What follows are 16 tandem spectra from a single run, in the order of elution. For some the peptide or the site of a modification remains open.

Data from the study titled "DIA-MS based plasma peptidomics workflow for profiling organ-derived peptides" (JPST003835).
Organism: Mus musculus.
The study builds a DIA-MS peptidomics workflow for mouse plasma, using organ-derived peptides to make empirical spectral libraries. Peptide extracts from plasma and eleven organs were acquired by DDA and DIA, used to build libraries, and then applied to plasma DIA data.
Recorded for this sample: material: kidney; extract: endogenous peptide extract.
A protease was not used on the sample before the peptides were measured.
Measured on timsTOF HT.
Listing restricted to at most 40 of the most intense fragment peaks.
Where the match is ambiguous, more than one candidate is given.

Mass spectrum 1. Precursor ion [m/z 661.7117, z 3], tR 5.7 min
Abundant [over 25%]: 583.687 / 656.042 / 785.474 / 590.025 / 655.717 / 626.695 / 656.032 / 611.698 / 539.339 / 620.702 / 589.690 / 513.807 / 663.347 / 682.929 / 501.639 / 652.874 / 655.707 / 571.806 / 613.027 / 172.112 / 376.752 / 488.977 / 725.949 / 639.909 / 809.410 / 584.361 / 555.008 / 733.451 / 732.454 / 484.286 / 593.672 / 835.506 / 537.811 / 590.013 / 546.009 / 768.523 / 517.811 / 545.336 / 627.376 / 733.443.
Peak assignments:
b9^2: 484.286
y17^3: 589.690
y17^3 iso1: 590.025
prec-18^3: 655.707
prec-17^3: 656.032
prec-18^3 iso1: 656.042
y16^2: 835.506
Potential peptides:
1) ESPTPKAKKAANAKKDLVS	tentative, 60%

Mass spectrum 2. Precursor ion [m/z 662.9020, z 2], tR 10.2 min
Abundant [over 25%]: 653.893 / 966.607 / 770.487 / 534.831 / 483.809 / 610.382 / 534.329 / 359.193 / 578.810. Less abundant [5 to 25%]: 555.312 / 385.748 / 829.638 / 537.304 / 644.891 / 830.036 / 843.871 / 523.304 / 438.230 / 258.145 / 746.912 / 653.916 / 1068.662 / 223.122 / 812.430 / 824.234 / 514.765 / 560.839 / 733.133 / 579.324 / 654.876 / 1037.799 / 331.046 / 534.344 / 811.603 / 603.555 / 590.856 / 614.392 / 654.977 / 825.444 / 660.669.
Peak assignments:
b2: 258.145
b3: 359.193
y7^2: 385.748
b4-18: 438.230
y9^2: 483.809
y10^2: 534.329
y10^2 iso1: 534.831
b5-18: 537.304
b5: 555.312
b10^2: 560.839
b11^2: 610.382
prec-18^2: 653.893
y7: 770.487
y9: 966.607
Potential peptides:
1) EKTPVPAKRLVS	fairly confident, 90%

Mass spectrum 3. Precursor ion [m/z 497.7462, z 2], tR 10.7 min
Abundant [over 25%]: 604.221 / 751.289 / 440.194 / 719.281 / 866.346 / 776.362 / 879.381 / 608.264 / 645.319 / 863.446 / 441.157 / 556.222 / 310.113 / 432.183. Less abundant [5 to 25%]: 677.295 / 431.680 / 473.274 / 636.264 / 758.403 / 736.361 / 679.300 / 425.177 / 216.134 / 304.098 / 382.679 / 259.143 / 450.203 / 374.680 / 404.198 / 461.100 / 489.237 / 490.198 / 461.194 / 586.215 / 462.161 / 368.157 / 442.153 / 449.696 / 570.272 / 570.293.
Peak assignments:
b3: 304.098
b5: 462.161
prec-17^2: 489.237
b7: 677.295
b8: 776.362
y9: 863.446
Potential peptides:
1) MGDSASKVIS	fairly confident, 90%
Probable second peptide in the scan: KFYMGHDP (2+), giving y3 368.157, y4 425.177, y5 556.222, b4 570.272, y6 719.281, y7 866.346, b7 879.381

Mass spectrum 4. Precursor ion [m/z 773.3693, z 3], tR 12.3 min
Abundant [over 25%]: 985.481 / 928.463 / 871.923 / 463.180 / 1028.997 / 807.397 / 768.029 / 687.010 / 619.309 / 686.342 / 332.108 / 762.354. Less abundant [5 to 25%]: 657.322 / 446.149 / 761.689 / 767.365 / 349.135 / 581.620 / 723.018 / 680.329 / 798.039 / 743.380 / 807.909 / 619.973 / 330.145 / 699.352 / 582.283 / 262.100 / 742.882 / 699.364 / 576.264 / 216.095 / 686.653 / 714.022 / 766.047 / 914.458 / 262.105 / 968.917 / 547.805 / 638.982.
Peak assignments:
y2: 262.105
y3-17: 332.108
y3: 349.135
y4-17: 446.149
y4: 463.180
b11^2: 547.805
y5: 576.264
b14^2: 699.364
b15^2: 742.882
b15^2 iso1: 743.380
prec-18^3: 767.365
b16^2: 807.397
b17^2: 871.923
b18^2: 928.463
b19^2: 985.481
b20^2: 1028.997
Potential peptides:
1) SPRPALARSASSDTSEELNSQD	fairly confident, 90%

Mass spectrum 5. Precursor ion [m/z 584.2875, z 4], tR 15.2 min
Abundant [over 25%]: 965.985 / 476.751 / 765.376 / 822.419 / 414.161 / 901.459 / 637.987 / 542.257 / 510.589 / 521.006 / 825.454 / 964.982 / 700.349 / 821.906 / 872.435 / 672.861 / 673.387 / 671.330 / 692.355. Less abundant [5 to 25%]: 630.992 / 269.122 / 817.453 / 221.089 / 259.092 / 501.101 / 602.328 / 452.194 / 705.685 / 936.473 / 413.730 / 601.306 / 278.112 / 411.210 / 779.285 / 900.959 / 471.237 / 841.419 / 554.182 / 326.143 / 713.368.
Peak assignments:
b2: 221.089
y2-18: 259.092
b3: 278.112
y3: 414.161
y14^3: 510.589
y4: 542.257
y12^2: 671.330
y14^2: 765.376
y15^2: 821.906
y7: 825.454
y16^2: 872.435
y17^2: 900.959
y18^2: 936.473
y19^2: 964.982
Potential peptides:
1) GYGQGAGTLSTDKGESLGIKHEE	confident, 99%

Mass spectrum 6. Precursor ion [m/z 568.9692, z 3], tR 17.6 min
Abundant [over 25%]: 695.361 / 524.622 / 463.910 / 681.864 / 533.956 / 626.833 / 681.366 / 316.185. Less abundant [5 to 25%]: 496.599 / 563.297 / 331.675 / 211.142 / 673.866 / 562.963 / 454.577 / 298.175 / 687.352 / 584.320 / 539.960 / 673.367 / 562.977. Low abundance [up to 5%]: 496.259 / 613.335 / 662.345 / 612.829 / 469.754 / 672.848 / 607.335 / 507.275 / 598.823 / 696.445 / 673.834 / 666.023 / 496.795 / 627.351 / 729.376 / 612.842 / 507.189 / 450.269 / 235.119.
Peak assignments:
internal-PL: 211.142
internal-HP: 235.119
y3-18: 298.175
y3: 316.185
b5^2: 331.675
b3: 450.269
b7^2: 469.754
prec-18^3: 562.963
prec-17^3: 563.297
b11^2: 626.833
b5: 662.345
b12^2: 695.361
Potential peptides:
1) HRRPDLYGSLGHPLS	fairly confident, 90%

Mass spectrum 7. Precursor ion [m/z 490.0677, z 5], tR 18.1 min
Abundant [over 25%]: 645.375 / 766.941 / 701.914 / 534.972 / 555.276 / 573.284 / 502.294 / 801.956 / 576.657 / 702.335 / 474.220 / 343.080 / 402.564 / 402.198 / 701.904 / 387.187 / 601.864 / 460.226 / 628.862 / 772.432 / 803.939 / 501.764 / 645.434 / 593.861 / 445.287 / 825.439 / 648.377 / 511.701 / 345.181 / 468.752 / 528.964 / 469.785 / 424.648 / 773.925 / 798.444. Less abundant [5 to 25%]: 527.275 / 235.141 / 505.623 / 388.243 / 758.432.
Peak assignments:
b3: 387.187
y6^2: 388.243
internal-SAKD: 402.198
b4: 474.220
y8^2: 502.294
y14^3: 534.972
b5-18: 555.276
b5: 573.284
y10^2: 601.864
y11^2: 645.375
y12^2: 701.914
b6: 702.335
y6-17: 758.432
y14^2: 801.956
Potential peptides:
1) (+42.01)-SEKSVEAAAELSAKDLKEKKDK	fairly confident, 90%

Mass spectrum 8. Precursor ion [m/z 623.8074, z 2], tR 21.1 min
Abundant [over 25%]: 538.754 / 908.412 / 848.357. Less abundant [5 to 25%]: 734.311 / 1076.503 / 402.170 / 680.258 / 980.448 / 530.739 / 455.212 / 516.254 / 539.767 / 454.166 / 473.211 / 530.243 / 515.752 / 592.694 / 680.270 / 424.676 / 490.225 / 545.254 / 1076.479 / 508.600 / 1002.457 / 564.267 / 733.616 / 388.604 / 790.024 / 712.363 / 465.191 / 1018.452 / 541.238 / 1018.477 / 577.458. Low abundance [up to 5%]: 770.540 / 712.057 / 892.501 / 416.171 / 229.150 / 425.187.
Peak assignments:
y2: 229.150
internal-HSDN: 454.166
y9^2: 490.225
y10-17^2: 530.243
y10^2: 538.754
y5: 545.254
internal-PEHSDN: 680.258
y8: 908.412
b10: 1018.452
y10: 1076.503
Potential peptides:
1) GLPAPEHSDNPL	fairly confident, 90%

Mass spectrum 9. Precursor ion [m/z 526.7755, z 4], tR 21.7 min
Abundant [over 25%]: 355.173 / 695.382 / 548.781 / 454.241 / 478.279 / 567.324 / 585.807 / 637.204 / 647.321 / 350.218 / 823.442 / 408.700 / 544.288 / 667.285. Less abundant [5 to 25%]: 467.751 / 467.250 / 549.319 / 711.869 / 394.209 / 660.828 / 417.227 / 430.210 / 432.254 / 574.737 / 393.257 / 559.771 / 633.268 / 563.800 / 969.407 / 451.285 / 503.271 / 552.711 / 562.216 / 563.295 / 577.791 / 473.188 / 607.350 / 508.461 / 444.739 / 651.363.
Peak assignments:
internal-LVH: 350.218
y3: 355.173
b4-17: 430.210
y4: 454.241
b9^2: 467.250
b9^2 iso1: 467.751
b5: 544.288
b10^2: 548.781
y5: 567.324
b13-18^2: 660.828
y7: 695.382
y9: 823.442
Potential peptides:
1) KNFGPKGFGYGQGAGALVHAQ	fairly confident, 90%

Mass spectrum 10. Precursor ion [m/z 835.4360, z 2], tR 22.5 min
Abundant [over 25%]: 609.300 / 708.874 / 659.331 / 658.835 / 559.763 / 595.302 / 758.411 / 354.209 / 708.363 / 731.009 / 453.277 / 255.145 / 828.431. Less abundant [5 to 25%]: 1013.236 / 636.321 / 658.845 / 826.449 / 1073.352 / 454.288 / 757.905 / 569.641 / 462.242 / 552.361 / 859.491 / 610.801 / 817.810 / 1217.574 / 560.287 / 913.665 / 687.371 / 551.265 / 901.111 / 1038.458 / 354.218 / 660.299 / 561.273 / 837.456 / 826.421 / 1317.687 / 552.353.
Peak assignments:
y2: 255.145
y3: 354.218
y4: 453.277
b4: 462.242
y5: 552.353
b11^2: 559.763
b12^2: 609.300
b13^2: 658.835
b13^2 iso1: 659.331
b6: 687.371
b14^2: 708.363
b15^2: 757.905
b15^2 iso1: 758.411
prec-18^2: 826.421
b12: 1217.574
Potential peptides:
1) SARFPQASASDVVVVH	fairly confident, 90%

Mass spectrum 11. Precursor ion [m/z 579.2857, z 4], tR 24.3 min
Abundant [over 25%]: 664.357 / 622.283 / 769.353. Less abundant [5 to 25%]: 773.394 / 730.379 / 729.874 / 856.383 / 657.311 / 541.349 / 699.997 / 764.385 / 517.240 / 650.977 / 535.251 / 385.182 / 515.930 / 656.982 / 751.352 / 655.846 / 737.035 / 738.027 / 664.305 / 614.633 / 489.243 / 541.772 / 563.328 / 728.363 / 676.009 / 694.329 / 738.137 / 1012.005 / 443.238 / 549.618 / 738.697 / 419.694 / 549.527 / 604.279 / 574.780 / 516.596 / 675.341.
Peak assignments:
y6^2: 385.182
y7-18^2: 419.694
b12^3: 443.238
b14^3: 515.930
y4-18: 517.240
y4: 535.251
b5: 541.349
b10^2: 563.328
prec-18^4: 574.780
y5-18: 604.279
y5: 622.283
b12-17^2: 655.846
b12^2: 664.357
b13^2: 729.874
b13^2 iso1: 730.379
b19^3: 737.035
b14-18^2: 764.385
y6: 769.353
b14^2: 773.394
y7: 856.383
b18^2: 1012.005
Potential peptides:
1) NGKKIPKVEMSDMSFSKDWS	fairly confident, 90%

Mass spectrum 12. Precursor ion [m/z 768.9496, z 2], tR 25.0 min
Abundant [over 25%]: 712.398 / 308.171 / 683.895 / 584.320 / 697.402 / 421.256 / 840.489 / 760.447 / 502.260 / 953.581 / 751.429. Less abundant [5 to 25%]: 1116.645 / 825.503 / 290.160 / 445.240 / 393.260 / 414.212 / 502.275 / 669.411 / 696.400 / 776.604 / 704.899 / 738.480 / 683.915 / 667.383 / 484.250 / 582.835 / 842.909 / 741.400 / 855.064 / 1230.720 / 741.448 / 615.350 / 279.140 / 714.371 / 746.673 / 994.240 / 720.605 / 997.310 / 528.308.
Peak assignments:
b3-18: 290.160
b3: 308.171
a4: 393.260
internal-HLY: 414.212
b4: 421.256
y5: 445.240
y6-18: 484.250
y6: 502.260
b5: 584.320
y7: 615.350
b13^2: 667.383
a6: 669.411
y13^2: 683.895
b6: 697.402
y8: 712.398
b7: 825.503
y9: 840.489
y10: 953.581
y11: 1116.645
Potential peptides:
1) GIHLYLKPLGPGSGK	confident, 99%

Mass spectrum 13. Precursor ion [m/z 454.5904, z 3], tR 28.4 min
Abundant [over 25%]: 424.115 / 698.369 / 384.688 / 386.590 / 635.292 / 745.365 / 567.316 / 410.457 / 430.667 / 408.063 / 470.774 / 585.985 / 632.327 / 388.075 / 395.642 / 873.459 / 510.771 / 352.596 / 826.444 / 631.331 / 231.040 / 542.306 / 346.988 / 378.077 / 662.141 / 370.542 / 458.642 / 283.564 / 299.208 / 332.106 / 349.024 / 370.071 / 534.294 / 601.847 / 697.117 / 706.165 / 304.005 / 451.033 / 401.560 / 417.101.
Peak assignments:
b10^2: 542.306
b6: 631.331
b7: 745.365
b8: 873.459
Potential peptides:
1) GSIKMNNKPLFL	fairly confident, 90%

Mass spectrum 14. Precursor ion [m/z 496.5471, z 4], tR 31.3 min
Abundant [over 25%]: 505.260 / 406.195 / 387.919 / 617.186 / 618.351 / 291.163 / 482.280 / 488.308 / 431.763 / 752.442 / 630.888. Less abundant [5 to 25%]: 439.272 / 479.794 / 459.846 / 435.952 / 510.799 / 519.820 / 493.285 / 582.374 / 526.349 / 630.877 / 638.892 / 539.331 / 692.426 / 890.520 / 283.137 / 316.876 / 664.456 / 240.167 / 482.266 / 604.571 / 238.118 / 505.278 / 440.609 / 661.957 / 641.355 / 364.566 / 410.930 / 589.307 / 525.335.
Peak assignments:
y3: 291.163
y4: 406.195
b8-18^2: 431.763
y17^4: 439.272
b4-17: 482.266
b9-18^2: 488.308
y5: 505.260
b10-17^2: 539.331
y6: 618.351
b12-18^2: 638.892
b7: 752.442
Potential peptides:
1) QTLRPGVKLTLSALVDGKS	fairly confident, 90%

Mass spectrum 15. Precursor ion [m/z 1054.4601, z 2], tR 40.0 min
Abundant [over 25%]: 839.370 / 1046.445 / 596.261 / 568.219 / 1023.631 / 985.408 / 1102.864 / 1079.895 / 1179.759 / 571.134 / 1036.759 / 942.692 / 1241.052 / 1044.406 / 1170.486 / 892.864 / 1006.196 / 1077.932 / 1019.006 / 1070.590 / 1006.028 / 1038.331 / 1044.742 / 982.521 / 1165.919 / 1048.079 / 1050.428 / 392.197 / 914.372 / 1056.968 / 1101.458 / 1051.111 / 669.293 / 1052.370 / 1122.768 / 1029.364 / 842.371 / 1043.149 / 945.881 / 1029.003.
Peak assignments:
y6: 596.261
b5: 669.293
y8: 839.370
b7: 914.372
b8: 985.408
b10: 1170.486
Potential peptides:
1) INYYDMNAANVGWNGSTFA	fairly confident, 90%

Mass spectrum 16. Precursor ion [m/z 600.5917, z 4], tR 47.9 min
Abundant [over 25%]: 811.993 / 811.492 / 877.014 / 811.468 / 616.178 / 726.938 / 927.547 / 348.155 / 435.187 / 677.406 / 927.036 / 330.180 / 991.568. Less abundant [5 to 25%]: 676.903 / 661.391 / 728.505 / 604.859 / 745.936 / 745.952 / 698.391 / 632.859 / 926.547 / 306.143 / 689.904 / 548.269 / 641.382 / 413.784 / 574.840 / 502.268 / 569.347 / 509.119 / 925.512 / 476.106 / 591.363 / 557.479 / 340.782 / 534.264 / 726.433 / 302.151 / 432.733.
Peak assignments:
internal-MGL: 302.151
internal-SFA: 306.143
b3-18: 330.180
internal-FAE: 348.155
internal-SFAE: 435.187
b5: 548.269
y12^2: 641.382
y13^2: 676.903
y13^2 iso1: 677.406
y14^2: 726.433
y7: 728.505
y16^2: 811.492
y16^2 iso1: 811.993
y17^2: 877.014
y18^2: 926.547
Potential peptides:
1) LSFAEVMGLVANRDAPGGKKLLL	fairly confident, 90%